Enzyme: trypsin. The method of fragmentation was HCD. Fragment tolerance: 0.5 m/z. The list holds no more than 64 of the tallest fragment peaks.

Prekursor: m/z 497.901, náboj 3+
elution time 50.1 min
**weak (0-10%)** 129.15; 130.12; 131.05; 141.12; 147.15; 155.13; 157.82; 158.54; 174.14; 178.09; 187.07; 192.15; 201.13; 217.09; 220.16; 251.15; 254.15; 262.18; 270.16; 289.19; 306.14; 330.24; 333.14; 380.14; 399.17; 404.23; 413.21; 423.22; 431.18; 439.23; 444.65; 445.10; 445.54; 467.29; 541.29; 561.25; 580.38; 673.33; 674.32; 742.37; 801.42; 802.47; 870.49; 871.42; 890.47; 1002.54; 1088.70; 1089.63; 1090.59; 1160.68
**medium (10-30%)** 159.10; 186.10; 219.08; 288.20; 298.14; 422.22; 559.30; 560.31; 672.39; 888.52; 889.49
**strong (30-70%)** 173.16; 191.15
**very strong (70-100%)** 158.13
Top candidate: GTFANLSELHC(cam)DK 0.80; or (cam)-GAFASLSELHC(cam)DK 0.05
Different peptides fit this precursor.
Measured neutral mass: 1490.681 Da
Peak labels under the best match: 147.15: y1; 262.18: y2; 422.22: y3; 559.30: y4; 672.39: y5; 801.42: y6; 888.52: y7; 306.14: b3; 467.29: b9^2+; 129.15: y1-H2O; 130.12: y1-NH3; 404.23: y3-H2O; 541.29: y4-H2O; 141.12: b2-H2O; 288.20: b3-H2O; 802.47: b8-H2O; 423.22: y3 iso1